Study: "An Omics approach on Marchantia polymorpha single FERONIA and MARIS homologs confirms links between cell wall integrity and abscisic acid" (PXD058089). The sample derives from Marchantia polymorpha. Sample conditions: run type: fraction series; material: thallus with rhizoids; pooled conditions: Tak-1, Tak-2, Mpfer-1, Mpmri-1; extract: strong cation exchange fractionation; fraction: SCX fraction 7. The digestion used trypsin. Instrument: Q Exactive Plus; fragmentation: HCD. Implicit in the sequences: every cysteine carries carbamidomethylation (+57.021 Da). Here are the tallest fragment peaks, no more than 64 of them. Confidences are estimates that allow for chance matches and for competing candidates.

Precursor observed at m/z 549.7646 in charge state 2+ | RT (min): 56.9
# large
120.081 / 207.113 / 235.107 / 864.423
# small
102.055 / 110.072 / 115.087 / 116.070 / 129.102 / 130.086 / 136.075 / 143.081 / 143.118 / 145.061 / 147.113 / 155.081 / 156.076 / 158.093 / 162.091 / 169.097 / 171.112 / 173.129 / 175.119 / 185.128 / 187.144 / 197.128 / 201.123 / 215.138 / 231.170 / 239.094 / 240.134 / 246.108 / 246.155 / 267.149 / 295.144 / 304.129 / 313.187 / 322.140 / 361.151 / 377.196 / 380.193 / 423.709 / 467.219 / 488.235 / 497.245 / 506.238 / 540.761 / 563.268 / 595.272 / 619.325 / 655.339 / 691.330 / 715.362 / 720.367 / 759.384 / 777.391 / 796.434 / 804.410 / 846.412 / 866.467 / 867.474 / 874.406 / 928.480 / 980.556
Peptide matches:
- SFSGTLEMAR, 0.99
Modifications: none | Chemical formula: C46H75N13O16S | Calculated mass: 1097.5175 Da | Matched intensity: 76% | Cleavages seen: 8 of 9 | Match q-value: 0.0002 | Observed mass: 1097.515 Da | Order taken from the database: S1-F2
Labelled peaks:
* 102.055 = immonium E
* 120.081 = immonium F
* 145.061 = internal SG
* 158.093 = y1-NH3
* 175.119 = y1
* 187.144 = internal TL-CO
* 197.128 = internal TL-H2O
* 207.113 = a2
* 215.138 = internal TL
* 235.107 = b2
* 246.108 = internal SGT
* 246.155 = y2
* 304.129 = b3-H2O
* 322.140 = b3
* 361.151 = b4-H2O
* 377.196 = y3
* 380.193 = y7-H2O++
* 423.709 = y8-H2O++
* 497.245 = y9-H2O++
* 506.238 = y4
* 540.761 = precursor-H2O++
* 619.325 = y5
* 720.367 = y6
* 759.384 = y7-H2O
* 777.391 = y7
* 846.412 = y8-H2O
* 864.423 = y8